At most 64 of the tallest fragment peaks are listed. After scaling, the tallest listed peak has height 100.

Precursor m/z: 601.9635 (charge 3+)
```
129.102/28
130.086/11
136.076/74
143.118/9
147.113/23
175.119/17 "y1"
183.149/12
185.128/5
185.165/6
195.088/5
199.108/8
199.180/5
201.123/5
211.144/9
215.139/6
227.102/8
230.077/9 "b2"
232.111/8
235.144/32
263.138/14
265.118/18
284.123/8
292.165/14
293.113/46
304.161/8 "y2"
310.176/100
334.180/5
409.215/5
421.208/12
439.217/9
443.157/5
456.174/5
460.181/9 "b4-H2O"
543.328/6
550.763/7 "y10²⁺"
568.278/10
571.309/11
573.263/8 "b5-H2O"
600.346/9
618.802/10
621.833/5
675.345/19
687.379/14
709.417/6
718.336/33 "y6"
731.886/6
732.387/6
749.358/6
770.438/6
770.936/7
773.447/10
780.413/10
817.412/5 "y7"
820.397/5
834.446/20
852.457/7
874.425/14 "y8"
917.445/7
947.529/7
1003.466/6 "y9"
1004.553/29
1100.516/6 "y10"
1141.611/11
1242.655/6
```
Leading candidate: DNFTLIPEGVN[Deamidated]GIEER - good, 85%
PTMs: deamidation on N11
Chemical formula: C78H122N20O29
Explained intensity: 14%
Bond coverage: 8 of 15
Order taken from the database: D1-N2, F3-I6, N11-E14

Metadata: The biological material was derived from Mus musculus. Recorded for this sample: genotype: wild type. Digestion protease: trypsin. Spectra were recorded on Q Exactive Plus using HCD fragmentation.